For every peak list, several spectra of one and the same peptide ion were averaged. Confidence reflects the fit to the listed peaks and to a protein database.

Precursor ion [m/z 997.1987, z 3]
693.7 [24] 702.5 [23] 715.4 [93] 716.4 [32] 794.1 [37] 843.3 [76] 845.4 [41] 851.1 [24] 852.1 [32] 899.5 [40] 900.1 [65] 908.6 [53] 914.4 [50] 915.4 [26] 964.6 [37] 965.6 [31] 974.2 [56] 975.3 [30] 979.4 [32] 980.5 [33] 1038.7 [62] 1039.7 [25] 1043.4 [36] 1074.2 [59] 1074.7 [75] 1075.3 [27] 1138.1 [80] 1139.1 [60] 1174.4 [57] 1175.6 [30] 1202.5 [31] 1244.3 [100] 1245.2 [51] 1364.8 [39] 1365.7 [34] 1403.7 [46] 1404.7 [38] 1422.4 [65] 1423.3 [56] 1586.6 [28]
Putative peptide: HVERPIIFPISNPTTLMEAKPDQIDK
Est. probability: 99%
Alternative assignments: n/a
Modifications: none; Molecular formula: C134H217N35O40S; Monoisotopic mass: 2988.5743 Da; Protein: NAD-dependent malic enzyme (mae2, P40375); Position in protein: 408-433
Matched peaks:
702.5 b12^2+
715.4 y6
716.4 y6 isotope
794.1 y14^2+
843.3 y7
845.4 b7
851.1 y15^2+
852.1 b15^2+
908.6 b16^2+
914.4 y8
915.4 y8 isotope
974.2 b17^2+
1038.7 b18^2+
1043.4 y9
1074.2 b19^2+
1138.1 b20^2+
1174.4 y10
1175.6 y10 isotope
1202.5 b10
1244.3 b22^2+
1364.8 b24^2+
1403.7 b12
1404.7 b12 isotope
1422.4 b25^2+
1586.6 y14

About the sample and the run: This one is from Schizosaccharomyces pombe. Fragmentation was done with CID. MS2 resolution: low (0.5 m/z tolerance).